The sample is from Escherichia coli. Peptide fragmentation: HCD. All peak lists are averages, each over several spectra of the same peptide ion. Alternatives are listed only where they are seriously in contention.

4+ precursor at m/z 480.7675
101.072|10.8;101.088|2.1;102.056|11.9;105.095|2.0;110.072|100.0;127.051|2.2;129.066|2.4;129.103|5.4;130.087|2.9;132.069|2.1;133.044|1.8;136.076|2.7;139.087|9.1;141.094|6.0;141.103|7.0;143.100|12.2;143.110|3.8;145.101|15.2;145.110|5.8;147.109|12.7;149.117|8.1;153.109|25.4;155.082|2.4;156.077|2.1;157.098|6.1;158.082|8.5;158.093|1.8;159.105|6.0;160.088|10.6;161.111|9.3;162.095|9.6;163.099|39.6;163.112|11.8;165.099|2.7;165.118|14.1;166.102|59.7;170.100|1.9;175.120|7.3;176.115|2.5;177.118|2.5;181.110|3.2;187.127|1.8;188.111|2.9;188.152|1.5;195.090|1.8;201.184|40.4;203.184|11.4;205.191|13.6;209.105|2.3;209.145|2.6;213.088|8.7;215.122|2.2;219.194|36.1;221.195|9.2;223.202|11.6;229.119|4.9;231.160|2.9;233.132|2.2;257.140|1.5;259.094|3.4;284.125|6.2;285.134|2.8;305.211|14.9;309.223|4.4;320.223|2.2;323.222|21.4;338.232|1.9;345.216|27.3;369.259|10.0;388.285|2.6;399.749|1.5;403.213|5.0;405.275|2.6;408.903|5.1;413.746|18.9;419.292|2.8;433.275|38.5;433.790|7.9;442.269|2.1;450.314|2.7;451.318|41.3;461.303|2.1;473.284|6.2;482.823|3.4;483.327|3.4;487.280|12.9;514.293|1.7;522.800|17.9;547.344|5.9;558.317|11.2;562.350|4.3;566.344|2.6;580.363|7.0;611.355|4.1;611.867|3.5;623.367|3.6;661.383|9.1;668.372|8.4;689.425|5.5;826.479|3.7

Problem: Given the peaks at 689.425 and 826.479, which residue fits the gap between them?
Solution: Observed difference: 137.054. Matching residue: histidine (H). Residue mass: 137.059.

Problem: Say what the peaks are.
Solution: 451.318 (y1 +K(+304.21)), 611.355 (y2 +C(+57.02)), 668.372 (y3 +G), 403.213 (y4++ +H), 231.160 (b1++ +(+304.21)-R), 689.425 (b3 +LD), 345.216 (b3++), 826.479 (b4 +H), 413.746 (b4++), 487.280 (b5++ +F), 522.800 (b6++ +A), 558.317 (b7++ +A), 110.072 (H immonium), 133.044 (C(cam) immonium), 305.211 (intact tag)

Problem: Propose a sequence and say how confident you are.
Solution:
#1 (+304.21)-RLDHFAAHGC(+57.02)K(+304.21) 99%

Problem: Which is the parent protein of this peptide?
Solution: Uronate isomerase (uxaC, P0A8G3), residues 225 to 235.

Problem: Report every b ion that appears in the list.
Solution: b1, b3, b4, b5, b6 and b7.